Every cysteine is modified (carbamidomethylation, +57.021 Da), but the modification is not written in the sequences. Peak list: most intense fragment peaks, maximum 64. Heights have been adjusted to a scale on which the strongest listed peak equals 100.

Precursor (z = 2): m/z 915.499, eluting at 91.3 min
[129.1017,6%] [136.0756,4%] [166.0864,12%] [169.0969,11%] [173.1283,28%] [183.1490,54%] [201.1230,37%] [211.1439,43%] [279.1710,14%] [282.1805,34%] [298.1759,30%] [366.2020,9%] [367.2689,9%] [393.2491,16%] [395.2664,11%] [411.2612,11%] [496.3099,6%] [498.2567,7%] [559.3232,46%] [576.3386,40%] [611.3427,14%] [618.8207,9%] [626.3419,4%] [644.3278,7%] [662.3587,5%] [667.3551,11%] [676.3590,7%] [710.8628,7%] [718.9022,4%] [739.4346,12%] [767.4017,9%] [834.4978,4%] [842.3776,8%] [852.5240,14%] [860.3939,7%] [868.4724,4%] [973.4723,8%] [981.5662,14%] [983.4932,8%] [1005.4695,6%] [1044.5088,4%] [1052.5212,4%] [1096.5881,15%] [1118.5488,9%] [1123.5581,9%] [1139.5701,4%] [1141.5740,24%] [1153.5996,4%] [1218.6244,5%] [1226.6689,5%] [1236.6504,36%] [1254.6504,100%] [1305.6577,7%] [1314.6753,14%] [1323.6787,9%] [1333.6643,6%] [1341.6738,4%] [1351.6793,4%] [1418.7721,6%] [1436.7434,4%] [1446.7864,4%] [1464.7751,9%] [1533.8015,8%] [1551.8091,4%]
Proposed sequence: IPALTDKLEDGTPISLF (prob. 99%)
Modifications: none; Chemical formula: C84H136N18O27; Intensity explained: 72%; Bonds covered: 15 of 16; Source protein: Glutathione S-transferase (SMACR_04477, A0A8S9A1Q6); Residues: 58-74; Precursor neutral mass: 1828.983 Da; Termini: one end was not made by the enzyme
Annotation:
[129.1017,6%][unassigned] [136.0756,4%][unassigned] [166.0864,12%][y1] [169.0969,11%][int. PA] [173.1283,28%][int. IS-CO] [183.1490,54%][a2] [201.1230,37%][int. IS] [211.1439,43%][b2] [279.1710,14%][y2] [282.1805,34%][b3] [298.1759,30%][int. PIS] [366.2020,9%][y3] [367.2689,9%][a4] [393.2491,16%][unassigned] [395.2664,11%][b4] [411.2612,11%][int. PISL] [496.3099,6%][b5] [498.2567,7%][int. PALTD] [559.3232,46%][unassigned] [576.3386,40%][y5] [611.3427,14%][b6] [618.8207,9%][b12-H2O++] [626.3419,4%][unassigned] [644.3278,7%][unassigned] [662.3587,5%][unassigned] [667.3551,11%][b13-H2O++] [676.3590,7%][b13++] [710.8628,7%][unassigned] [718.9022,4%][unassigned] [739.4346,12%][b7] [767.4017,9%][b15-H2O++] [834.4978,4%][b8-H2O] [842.3776,8%][unassigned] [852.5240,14%][b8] [860.3939,7%][unassigned] [868.4724,4%][unassigned] [973.4723,8%][unassigned] [981.5662,14%][b9] [983.4932,8%][unassigned] [1005.4695,6%][unassigned] [1044.5088,4%][unassigned] [1052.5212,4%][unassigned] [1096.5881,15%][b10] [1118.5488,9%][unassigned] [1123.5581,9%][unassigned] [1139.5701,4%][unassigned] [1141.5740,24%][unassigned] [1153.5996,4%][b11] [1218.6244,5%][unassigned] [1226.6689,5%][a12] [1236.6504,36%][b12-H2O] [1254.6504,100%][b12] [1305.6577,7%][unassigned] [1314.6753,14%][unassigned] [1323.6787,9%][unassigned] [1333.6643,6%][unassigned] [1341.6738,4%][unassigned] [1351.6793,4%][unassigned] [1418.7721,6%][unassigned] [1436.7434,4%][unassigned] [1446.7864,4%][b14-H2O] [1464.7751,9%][b14] [1533.8015,8%][b15-H2O] [1551.8091,4%][b15]

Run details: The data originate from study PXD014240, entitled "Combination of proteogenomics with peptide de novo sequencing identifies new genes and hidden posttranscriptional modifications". Origin (species): Sordaria macrospora. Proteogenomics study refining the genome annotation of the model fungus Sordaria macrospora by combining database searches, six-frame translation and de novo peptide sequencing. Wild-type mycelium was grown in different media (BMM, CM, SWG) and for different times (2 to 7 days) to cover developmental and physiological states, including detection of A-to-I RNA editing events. Recorded for this sample: strain: R19027 (wild type); genotype: wild type; genome: PRJNA391581; material: mycelium; time: 7 days; medium: BMM liquid medium; method: trypsin digestion, pH 8. Enzyme: trypsin.